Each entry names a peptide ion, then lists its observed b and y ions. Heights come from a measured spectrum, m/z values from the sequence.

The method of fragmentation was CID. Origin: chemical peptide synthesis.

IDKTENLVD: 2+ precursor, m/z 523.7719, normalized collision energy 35
229.118/7 b(2)
233.113/11 y(2)
346.197/4 y(3)
351.177/2 b(6)++
357.213/11 b(3)
407.719/26 b(7)++
409.716/3 y(7)++
457.253/100 b(8)++
458.261/51 b(4)
460.240/11 y(4)
467.230/6 y(8)++
587.304/12 b(5)
589.283/3 y(5)
690.330/5 y(6)
701.346/17 b(6)
814.430/59 b(7)
818.425/19 y(7)
913.499/15 b(8)
933.452/6 y(8)

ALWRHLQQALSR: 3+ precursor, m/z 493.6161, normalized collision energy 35
175.119/2 y(1)
185.128/4 b(2)
223.640/1 y(4)++
262.151/4 y(2)
332.688/4 b(5)++
351.698/2 y(6)++
371.208/1 b(3)
375.235/20 y(3)
389.230/11 b(6)++
408.240/6 y(7)++
446.272/19 y(4)
453.259/33 b(7)++
476.770/11 y(8)++
517.288/11 b(8)++
527.309/3 b(4)
552.807/10 b(9)++
554.820/15 y(9)++
574.331/32 y(5)
609.349/11 b(10)++
647.860/100 y(10)++
652.865/2 b(11)++
664.368/19 b(5)
702.389/14 y(6)
704.402/4 y(11)++
777.452/8 b(6)
815.473/2 y(7)
905.510/2 b(7)

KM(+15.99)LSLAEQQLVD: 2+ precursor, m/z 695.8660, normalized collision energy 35
233.113/5 y(2)
276.138/1 b(2)
346.197/2 y(3)
389.222/5 b(3)
459.242/2 b(8)++
474.256/4 y(4)
476.254/5 b(4)
523.271/13 b(9)++
579.813/50 b(10)++
589.338/16 b(5)
602.314/8 y(5)
629.347/100 b(11)++
660.375/20 b(6)
731.357/5 y(6)
789.417/17 b(7)
802.394/7 y(7)
915.478/3 y(8)
917.476/12 b(8)
1002.510/4 y(9)
1045.535/14 b(9)
1115.594/2 y(10)
1158.619/19 b(10)

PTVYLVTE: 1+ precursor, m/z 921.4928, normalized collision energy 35
298.176/4 b(3)
348.177/2 y(3)
461.239/15 b(4)
574.324/46 b(5)
624.324/7 y(5)
673.392/100 b(6)
723.392/3 y(6)
774.440/35 b(7)

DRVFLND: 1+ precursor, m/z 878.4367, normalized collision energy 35
272.135/2 b(2)
371.204/1 b(3)
508.240/2 y(4)
518.272/2 b(4)
631.356/5 b(5)
745.399/29 b(6)
763.410/100 y(6)

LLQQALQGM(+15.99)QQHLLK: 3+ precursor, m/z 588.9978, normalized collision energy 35
227.175/8 b(2)
355.234/3 b(3)
483.293/1 b(4)
485.761/5 y(8)++
549.790/6 y(9)++
554.330/4 b(5)
606.332/13 y(10)++
641.850/17 y(11)++
667.414/1 b(6)
696.856/8 b(12)++
705.880/34 y(12)++
753.398/2 b(13)++
769.909/100 y(13)++
795.472/1 b(7)
809.940/2 b(14)++
826.451/10 y(14)++
970.514/1 y(8)

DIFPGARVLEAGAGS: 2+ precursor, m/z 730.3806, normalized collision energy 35
229.118/3 b(2)
291.130/5 y(4)
362.167/9 y(5)
376.187/9 b(3)
473.239/4 b(4)
491.210/16 y(6)
530.261/3 b(5)
542.791/83 y(12)++
549.801/5 b(10)++
585.319/6 b(11)++
601.298/4 b(6)
604.294/10 y(7)
613.830/34 b(12)++
616.325/60 y(13)++
649.349/79 b(13)++
677.859/100 b(14)++
703.362/26 y(8)
757.399/4 b(7)
856.468/6 b(8)
859.463/4 y(9)
930.500/1 y(10)
969.552/33 b(9)
987.522/3 y(11)
1084.575/39 y(12)
1098.594/28 b(10)
1169.631/26 b(11)
1226.653/11 b(12)
1231.643/2 y(13)
1297.690/4 b(13)

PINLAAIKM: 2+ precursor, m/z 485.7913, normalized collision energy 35
150.058/10 y(1)
211.144/23 b(2)
267.159/2 y(5)++
278.153/40 y(2)
323.701/2 y(6)++
325.187/24 b(3)
380.723/3 y(7)++
391.237/13 y(3)
411.266/50 b(8)++
437.265/4 y(8)++
438.271/24 b(4)
462.274/26 y(4)
509.308/11 b(5)
533.312/31 y(5)
580.345/41 b(6)
646.396/20 y(6)
693.429/67 b(7)
760.439/100 y(7)
821.524/13 b(8)
873.523/10 y(8)

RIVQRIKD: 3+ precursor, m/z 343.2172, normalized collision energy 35
134.045/14 y(1)
249.163/1 b(4)++
262.140/3 y(2)
266.166/2 y(4)++
270.192/11 b(2)
327.214/20 b(5)++
330.195/1 y(5)++
369.261/8 b(3)
375.224/2 y(3)
383.756/13 b(6)++
436.272/2 y(7)++
447.803/100 b(7)++
497.319/2 b(4)
531.325/1 y(4)
659.383/1 y(5)

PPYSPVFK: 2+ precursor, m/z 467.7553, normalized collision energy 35
147.113/4 y(1)
195.113/2 b(2)
294.181/11 y(2)
358.176/3 b(3)
419.229/100 y(7)++
445.208/5 b(4)
490.302/4 y(4)
577.334/9 y(5)
641.329/20 b(6)
740.398/14 y(6)
788.398/14 b(7)
837.451/35 y(7)

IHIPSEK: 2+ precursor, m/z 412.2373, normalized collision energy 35
147.113/2 y(1)
251.150/69 b(2)
355.695/73 y(6)++
363.187/2 y(3)
364.234/39 b(3)
460.240/45 y(4)
461.287/7 b(4)
573.324/100 y(5)
677.362/7 b(6)
710.383/4 y(6)

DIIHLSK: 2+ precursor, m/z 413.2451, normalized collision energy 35
147.113/3 y(1)
229.118/28 b(2)
234.145/7 y(2)
242.648/1 y(4)++
296.676/2 b(5)++
299.190/16 y(5)++
342.202/3 b(3)
347.229/11 y(3)
355.732/16 y(6)++
479.261/8 b(4)
484.288/30 y(4)
592.345/8 b(5)
597.372/100 y(5)
679.377/8 b(6)

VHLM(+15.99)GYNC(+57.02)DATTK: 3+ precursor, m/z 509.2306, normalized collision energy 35
237.135/2 b(2)
248.160/5 y(2)
249.131/2 b(4)++
348.155/13 y(6)++
349.208/10 y(3)
350.219/5 b(3)
359.173/24 b(6)++
405.177/19 y(7)++
420.245/9 y(4)
486.708/2 y(8)++
497.254/100 b(4)
535.272/19 y(5)
554.276/24 b(5)
589.242/7 b(10)++
645.279/4 y(11)++
690.290/6 b(12)++
695.303/30 y(6)
717.339/14 b(6)
809.346/4 y(7)